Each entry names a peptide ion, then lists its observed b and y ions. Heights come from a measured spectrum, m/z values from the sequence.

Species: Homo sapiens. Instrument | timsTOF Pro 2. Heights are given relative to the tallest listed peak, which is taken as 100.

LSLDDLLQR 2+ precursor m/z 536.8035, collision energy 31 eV
303.178:32 = y2
314.207:24 = b3
416.262:61 = y3
429.234:29 = b4
529.346:41 = y4
544.261:28 = b5
644.373:21 = y5
759.400:100 = y6
872.484:89 = y7
959.516:93 = y8

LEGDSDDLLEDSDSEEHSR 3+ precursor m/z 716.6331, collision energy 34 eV
200.109:43 = y3^2
243.134:49 = b2
262.151:100 = y2
528.253:26 = y4
595.731:21 = y10^2
652.273:7 = y11^2
657.295:26 = y5
708.815:66 = y12^2
732.268:20 = b7
744.327:29 = y6
823.842:50 = y14^2
845.352:23 = b8
859.354:26 = y7
867.358:35 = y15^2
946.386:44 = y8
953.383:51 = y17^2
958.436:30 = b9
987.390:39 = b18^2
1017.904:39 = y18^2
1061.413:74 = y9
1190.456:22 = y10
1303.540:25 = y11

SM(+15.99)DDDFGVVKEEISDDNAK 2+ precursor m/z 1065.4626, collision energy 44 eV
447.220:43 = y4
580.156:88 = b5
727.224:64 = b6
762.363:42 = y7
784.245:65 = b7
883.314:67 = b8
891.405:100 = y8
982.382:13 = b9
1020.448:32 = y9
1148.543:37 = y10
1403.701:29 = y13

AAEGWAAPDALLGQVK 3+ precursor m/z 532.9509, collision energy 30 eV
272.124:52 = b3
329.146:100 = b4
431.261:43 = y4
470.777:67 = y9^2
506.295:29 = y10^2
515.225:68 = b5
544.345:60 = y5
586.262:78 = b6
657.299:25 = b7
657.429:65 = y6
728.466:28 = y7
843.493:40 = y8
869.379:37 = b9
940.416:57 = b10
940.546:82 = y9
1011.583:25 = y10
1082.620:40 = y11

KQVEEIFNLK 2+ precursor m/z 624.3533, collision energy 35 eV
356.229:22 = b3
374.240:100 = y3
521.308:29 = y4
614.314:58 = b5
634.392:56 = y5
727.398:41 = b6
763.435:26 = y6
874.467:53 = b7
892.477:35 = y7
988.510:23 = b8
991.546:52 = y8
1101.594:30 = b9
1119.604:17 = y9

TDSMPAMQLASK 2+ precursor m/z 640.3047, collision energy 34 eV
304.114:100 = b3
305.182:36 = y3
418.266:28 = y4
435.154:51 = b4
546.325:46 = y5
677.365:23 = y6
748.402:38 = y7
845.455:59 = y8
1063.527:44 = y10
1178.554:15 = y11

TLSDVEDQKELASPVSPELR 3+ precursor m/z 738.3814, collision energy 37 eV
399.229:89 = y7^2
442.745:73 = y8^2
514.298:37 = y4
573.270:15 = b10^2
601.330:67 = y5
645.309:53 = b6
700.399:100 = y6
708.846:88 = b13^2
797.452:37 = y7
849.439:58 = y15^2
850.423:77 = b16^2
884.484:33 = y8
888.395:48 = b8
955.521:42 = y9
1000.003:59 = y18^2

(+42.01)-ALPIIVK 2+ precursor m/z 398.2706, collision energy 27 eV
246.181:58 = y2
359.265:36 = y3
472.349:23 = y4
569.402:100 = y5
682.486:41 = y6

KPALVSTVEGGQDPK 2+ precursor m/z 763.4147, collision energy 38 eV
226.155:76 = b2
244.166:95 = y2
359.193:98 = y3
410.276:100 = b4
487.251:72 = y4
509.345:72 = b5
596.377:80 = b6
601.294:61 = y6
697.424:85 = b7
730.337:12 = y7
796.493:34 = b8
829.405:68 = y8
925.535:13 = b9
1017.485:34 = y10
1116.553:7 = y11
1282.664:61 = b13
1300.674:30 = y13

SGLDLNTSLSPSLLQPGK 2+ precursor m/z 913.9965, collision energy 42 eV
301.187:100 = y3
373.172:66 = b4
486.256:99 = b5
542.330:71 = y5
600.299:35 = b6
701.346:49 = b7
788.378:77 = b8
839.499:54 = y8
901.463:51 = b9
926.531:79 = y9
1039.615:83 = y10
1126.647:89 = y11
1227.694:57 = y12